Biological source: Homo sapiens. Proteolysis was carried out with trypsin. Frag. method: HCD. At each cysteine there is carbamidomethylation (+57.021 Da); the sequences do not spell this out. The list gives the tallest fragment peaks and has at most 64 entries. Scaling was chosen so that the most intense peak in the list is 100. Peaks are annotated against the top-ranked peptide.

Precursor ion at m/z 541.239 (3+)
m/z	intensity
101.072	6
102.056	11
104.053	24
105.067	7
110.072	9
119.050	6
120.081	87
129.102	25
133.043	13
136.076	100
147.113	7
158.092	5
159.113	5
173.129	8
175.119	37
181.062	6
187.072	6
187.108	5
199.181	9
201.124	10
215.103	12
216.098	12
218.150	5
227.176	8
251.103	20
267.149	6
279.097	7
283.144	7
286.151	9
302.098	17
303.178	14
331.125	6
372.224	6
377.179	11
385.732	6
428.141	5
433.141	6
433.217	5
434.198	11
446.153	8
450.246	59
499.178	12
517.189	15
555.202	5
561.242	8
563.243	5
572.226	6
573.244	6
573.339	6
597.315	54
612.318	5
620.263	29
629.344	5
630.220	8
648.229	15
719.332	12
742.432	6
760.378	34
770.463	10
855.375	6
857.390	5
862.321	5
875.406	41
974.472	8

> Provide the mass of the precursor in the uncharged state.
1620.695 Da. Working: subtract the proton mass 1.00728 from the m/z, then multiply by 3.

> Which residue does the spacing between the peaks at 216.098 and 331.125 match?
Delta = 115.027; match: aspartate (D) (residue mass 115.027).

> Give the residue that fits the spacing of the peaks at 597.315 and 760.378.
The observed gap, 163.063, agrees with the residue mass of tyrosine (Y), 163.063.

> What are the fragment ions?
Imm-Q 101.072
Imm-M 104.053
Imm-F 120.081
Imm-Y 136.076
y1-NH3 158.092
y1 175.119
internal DA 187.072
internal VD-CO 187.108
internal VD 215.103
b2 216.098
internal DY-CO 251.103
internal DY 279.097
y2-NH3 286.151
internal DDA 302.098
y2 303.178
b3 331.125
b4-H2O 428.141
internal DDAM 433.141
y3-NH3 433.217
b4 446.153
y3 450.246
b5-H2O 499.178
b5 517.189
y4 597.315
b6-H2O 630.220
b6 648.229
y5 760.378
y6-H2O 857.390
b8 862.321
y6 875.406
y7 974.472

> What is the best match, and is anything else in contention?
SQDDAMVDYFFQR (confidence 0.99)